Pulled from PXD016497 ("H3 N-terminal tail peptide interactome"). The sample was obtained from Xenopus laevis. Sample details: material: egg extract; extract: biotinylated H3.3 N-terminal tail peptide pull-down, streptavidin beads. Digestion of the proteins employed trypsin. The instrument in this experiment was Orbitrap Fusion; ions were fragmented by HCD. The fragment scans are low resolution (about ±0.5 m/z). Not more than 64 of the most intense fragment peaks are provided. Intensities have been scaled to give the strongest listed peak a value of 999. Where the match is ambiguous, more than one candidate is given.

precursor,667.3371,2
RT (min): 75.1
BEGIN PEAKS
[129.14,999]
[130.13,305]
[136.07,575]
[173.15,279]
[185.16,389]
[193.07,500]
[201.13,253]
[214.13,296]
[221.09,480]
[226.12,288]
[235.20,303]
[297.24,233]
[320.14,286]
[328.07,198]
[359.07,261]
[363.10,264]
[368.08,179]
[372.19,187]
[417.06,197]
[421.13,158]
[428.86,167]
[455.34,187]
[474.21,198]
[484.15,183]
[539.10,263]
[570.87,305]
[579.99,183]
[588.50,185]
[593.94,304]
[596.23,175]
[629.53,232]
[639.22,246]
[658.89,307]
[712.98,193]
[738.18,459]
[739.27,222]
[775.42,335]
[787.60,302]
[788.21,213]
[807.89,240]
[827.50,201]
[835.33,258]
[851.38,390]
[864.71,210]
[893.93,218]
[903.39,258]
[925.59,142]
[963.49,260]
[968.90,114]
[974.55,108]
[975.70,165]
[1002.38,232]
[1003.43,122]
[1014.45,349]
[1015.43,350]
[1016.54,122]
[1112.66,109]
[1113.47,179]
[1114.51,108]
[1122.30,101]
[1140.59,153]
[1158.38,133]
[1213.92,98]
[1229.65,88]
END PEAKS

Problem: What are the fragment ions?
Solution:
y3	363.10
y5	639.22
y6	738.18
y7	851.38
y8	1014.45
y9	1113.47
b2	221.09
b3	320.14
b5	596.23
y1-18	129.14
a2	193.07
immonium Y	136.07
y6+i	739.27
y9+i	1114.51

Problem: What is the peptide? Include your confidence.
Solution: GYVYLVFESEK
Match confidence: 0.99

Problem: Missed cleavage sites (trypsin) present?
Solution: There are none.

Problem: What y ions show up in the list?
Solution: y3, y5, y6, y7, y8 and y9.

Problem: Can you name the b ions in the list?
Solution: b2, b3 and b5.